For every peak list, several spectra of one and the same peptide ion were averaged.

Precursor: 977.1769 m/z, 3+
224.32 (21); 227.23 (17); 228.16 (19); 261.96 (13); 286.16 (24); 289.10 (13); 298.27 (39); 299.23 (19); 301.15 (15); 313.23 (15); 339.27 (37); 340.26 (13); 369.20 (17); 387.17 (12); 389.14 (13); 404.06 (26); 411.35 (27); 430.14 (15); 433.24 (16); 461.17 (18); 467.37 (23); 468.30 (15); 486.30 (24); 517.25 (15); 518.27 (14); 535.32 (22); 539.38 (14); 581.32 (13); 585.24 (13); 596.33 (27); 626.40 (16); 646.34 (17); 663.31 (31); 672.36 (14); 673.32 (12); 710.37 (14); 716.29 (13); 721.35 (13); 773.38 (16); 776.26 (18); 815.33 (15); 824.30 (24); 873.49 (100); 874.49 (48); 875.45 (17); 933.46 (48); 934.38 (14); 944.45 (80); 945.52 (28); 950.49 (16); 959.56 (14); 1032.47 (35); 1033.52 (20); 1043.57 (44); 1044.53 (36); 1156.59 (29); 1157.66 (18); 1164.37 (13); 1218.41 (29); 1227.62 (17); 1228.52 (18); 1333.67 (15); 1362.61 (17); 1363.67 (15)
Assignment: AIILQSEGFC[+57.0215]QDIVQALVAPLQQEMK, firm
Bond coverage: 13 of 25
From protein: Phosphoenolpyruvate synthase regulatory protein (ppsR, P0A8A4)
Position in protein: 80-105
Peak labels: 535.32: y4 | 663.31: y5 | 873.49: y7 | 944.45: y8 | 1043.57: y9 | 1156.59: y10 | 1227.62: y11 | 298.27: b3 | 411.35: b4 | 539.38: b5 | 626.40: b6 | 959.56: b9 | 1362.61: b12 | 517.25: y4-H2O | 646.34: y5-NH3 | 874.49: y7 M+1 | 945.52: y8 M+1 | 1044.53: y9 M+1 | 1157.66: y10 M+1 | 1363.67: b12 M+1

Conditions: Taxon: Escherichia coli. Spectra were acquired by HCD fragmentation. Fragment tolerance: 0.5 m/z.